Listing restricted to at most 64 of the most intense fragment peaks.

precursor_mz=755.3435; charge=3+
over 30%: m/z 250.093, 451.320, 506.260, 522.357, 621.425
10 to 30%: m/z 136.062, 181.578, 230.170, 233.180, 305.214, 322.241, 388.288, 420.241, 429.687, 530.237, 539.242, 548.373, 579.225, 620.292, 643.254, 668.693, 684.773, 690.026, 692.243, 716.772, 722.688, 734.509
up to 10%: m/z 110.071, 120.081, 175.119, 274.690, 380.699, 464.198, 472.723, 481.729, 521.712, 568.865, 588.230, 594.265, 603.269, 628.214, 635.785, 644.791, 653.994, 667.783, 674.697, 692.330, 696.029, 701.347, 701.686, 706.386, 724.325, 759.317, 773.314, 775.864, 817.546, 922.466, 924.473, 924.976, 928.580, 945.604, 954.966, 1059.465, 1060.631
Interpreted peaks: 451.32 is y1; 522.36 is y2; 621.43 is y3; 734.51 is y4; 420.24 is b1; 429.69 is b4^2+; 628.21 is b7^2+; 692.24 is b8^2+; 817.55 is y5-64; 945.60 is y6-64; 1060.63 is y7-64; 380.70 is b4-98^2+; 464.20 is b5-98^2+; 521.71 is b6-98^2+; 579.23 is b7-98^2+; 643.25 is b8-98^2+; 716.77 is b9-98^2+; 773.31 is b10-98^2+; 722.69 is prec-98^3+; 305.21 is whole tag
Peptide: [TMTpro]-DRS[Phospho]DS[Phospho]DDQM[Oxidation]LVAK[TMTpro], confident
Modified residues: a TMTpro tag on the N-terminus, phosphorylation on S3, phosphorylation on S5, oxidation on M9 and a TMTpro tag on K13
Monoisotopic mass: 2263.0090 Da
Cleavages seen: 8 of 12
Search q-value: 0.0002
From protein: G patch domain-containing protein 2 (Gpatch2, Q7TQC7)
Order not fixed by the main ion series: R2-D4, S5-D7

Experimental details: The material is from Mus musculus. Conditions of this sample: material: bone marrow-derived macrophages. Digestion of the proteins employed trypsin. Mass spectrometer Orbitrap Eclipse, fragmentation HCD.